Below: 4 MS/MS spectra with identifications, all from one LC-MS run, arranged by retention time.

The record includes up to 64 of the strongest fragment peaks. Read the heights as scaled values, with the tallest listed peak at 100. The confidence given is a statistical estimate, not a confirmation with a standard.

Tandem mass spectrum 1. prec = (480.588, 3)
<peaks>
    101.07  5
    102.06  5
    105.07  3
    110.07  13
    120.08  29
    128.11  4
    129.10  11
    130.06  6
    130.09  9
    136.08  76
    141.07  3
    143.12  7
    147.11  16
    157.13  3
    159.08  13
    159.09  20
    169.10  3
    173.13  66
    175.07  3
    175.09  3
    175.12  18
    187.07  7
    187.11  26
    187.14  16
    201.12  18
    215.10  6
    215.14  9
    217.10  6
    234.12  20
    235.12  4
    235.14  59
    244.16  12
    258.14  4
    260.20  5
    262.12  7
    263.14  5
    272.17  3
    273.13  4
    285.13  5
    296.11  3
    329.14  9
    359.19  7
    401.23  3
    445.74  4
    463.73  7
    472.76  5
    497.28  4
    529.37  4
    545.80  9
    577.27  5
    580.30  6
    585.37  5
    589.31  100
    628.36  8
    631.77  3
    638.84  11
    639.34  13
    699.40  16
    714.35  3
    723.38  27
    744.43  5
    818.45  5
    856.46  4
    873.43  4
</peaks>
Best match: YVSSLTEEISRR
How sure: probable, 90%
Other contenders: none close
Peak annotations: 102.06 is imm(E); 136.08 is imm(Y); 175.12 is y1; 235.14 is a2; 263.14 is b2; 401.23 is y3-NH3; 445.74 is y7²⁺; 545.80 is y9²⁺; 580.30 is y10-H2O²⁺; 589.31 is y10²⁺; 638.84 is y11²⁺; 639.34 is y11²⁺ iso1; 873.43 is y7-NH3

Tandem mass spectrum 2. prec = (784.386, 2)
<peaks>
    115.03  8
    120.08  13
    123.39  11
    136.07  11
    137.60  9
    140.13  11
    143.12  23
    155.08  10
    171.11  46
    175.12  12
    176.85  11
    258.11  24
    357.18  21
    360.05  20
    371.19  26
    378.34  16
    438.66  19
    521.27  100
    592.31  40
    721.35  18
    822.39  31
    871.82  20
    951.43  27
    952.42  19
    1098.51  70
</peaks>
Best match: VAEGIFETEAPGGYK
How sure: confident, 99%
Other contenders: none close
Peak annotations: 120.08 is imm(F); 136.07 is imm(Y); 143.12 is a2; 155.08 is internal-PG; 171.11 is b2; 258.11 is internal-AEG; 357.18 is b4; 371.19 is internal-AEGI; 521.27 is y5; 592.31 is y6; 721.35 is y7; 822.39 is y8; 951.43 is y9; 1098.51 is y10

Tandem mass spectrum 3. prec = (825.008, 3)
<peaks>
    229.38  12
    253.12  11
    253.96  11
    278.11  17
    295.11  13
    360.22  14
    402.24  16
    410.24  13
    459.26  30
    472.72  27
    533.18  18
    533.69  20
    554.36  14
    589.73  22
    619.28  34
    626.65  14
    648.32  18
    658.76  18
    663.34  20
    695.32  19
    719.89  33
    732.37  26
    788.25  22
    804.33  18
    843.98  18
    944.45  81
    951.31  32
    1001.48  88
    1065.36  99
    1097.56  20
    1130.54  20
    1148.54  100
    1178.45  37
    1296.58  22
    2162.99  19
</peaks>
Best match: DM[+15.9949]HGDSEYNIM[+15.9949]FGPDIC[+57.0215]GPGTK
How sure: confident, 99%
Other contenders: none close
Peak annotations: 278.11 is internal-YN; 295.11 is internal-M[+15.9949]F; 402.24 is y4; 459.26 is y5; 472.72 is y9²⁺; 533.18 is b9²⁺; 533.69 is b9²⁺ iso1; 589.73 is b10²⁺; 619.28 is y6; 732.37 is y7; 788.25 is b7; 944.45 is y9; 951.31 is b8; 1001.48 is y10; 1065.36 is b9; 1130.54 is y11-H2O; 1148.54 is y11; 1178.45 is b10

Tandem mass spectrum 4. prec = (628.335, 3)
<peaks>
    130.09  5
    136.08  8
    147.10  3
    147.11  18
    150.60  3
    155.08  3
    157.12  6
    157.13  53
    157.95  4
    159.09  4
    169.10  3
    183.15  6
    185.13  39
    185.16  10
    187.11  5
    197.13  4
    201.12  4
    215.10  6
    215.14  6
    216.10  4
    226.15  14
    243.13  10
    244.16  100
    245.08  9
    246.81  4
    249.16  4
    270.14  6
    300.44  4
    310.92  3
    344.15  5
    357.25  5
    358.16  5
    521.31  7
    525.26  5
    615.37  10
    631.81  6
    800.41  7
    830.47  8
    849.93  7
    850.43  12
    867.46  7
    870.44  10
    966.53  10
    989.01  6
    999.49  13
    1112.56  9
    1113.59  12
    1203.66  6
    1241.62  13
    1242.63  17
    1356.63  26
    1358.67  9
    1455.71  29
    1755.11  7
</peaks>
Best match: ALVDELEWEIARVDPK
How sure: probable, 90%
Other contenders: none close
Peak annotations: 130.09 is y1-NH3; 147.11 is y1; 157.13 is a2; 159.09 is imm(W); 185.13 is b2; 187.11 is internal-VD-CO; 215.10 is internal-VD; 215.14 is internal-EL-CO; 226.15 is y2-H2O; 243.13 is internal-EL; 244.16 is y2; 245.08 is internal-DE; 344.15 is internal-VDE; 800.41 is y13²⁺; 849.93 is y14²⁺; 850.43 is y14²⁺ iso1; 1113.59 is y9; 1242.63 is y10

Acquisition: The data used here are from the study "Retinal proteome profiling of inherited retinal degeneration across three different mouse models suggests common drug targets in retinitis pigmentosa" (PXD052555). The origin of the sample is Mus musculus. Proteins were digested with trypsin. These are HCD spectra acquired on Q Exactive.